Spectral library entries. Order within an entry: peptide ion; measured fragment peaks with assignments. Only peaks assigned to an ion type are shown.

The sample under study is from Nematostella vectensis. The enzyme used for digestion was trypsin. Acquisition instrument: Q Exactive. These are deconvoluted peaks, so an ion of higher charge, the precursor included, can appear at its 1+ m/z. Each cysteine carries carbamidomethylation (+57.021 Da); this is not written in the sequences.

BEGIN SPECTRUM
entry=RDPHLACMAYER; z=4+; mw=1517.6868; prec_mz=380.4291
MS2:
110.072 / 36% H immonium
133.043 / 20% C(cam) immonium
136.076 / 34% Y immonium
175.119 / 65% y1
272.135 / 47% b2
304.161 / 19% y2
467.225 / 88% y3
506.247 / 58% b4
538.263 / 39% y4
619.330 / 43% b5
690.368 / 81% b6
822.402 / 58% a7
850.397 / 100% b7
END SPECTRUM
Est. probability: 99%

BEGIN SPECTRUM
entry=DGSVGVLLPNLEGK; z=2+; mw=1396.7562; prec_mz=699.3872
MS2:
102.055 / 7% E immonium
129.102 / 17% y1-H2O
173.056 / 10% b2
204.134 / 6% y2
228.134 / 9% int NL
232.093 / 7% a3
242.077 / 34% b3-H2O
260.087 / 28% b3
270.180 / 6% int GVL
325.185 / 11% int LPN
341.145 / 12% b4-H2O
398.164 / 8% b5-H2O
416.176 / 11% b5
446.261 / 7% y4
454.231 / 11% int PNLE
657.356 / 100% y6
770.437 / 33% y7
883.527 / 43% y8
982.596 / 11% y9
1039.615 / 49% y10
END SPECTRUM
Est. probability: 99%

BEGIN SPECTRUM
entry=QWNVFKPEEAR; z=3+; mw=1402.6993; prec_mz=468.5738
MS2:
102.055 / 11% E immonium
120.081 / 28% F immonium
175.119 / 12% y1
246.156 / 12% y2
412.161 / 11% b3-NH3
510.244 / 12% b4-H2O
601.294 / 100% y5
629.323 / 14% y10-H2O^2
729.386 / 10% y6
1089.567 / 9% y9
END SPECTRUM
Est. probability: 99%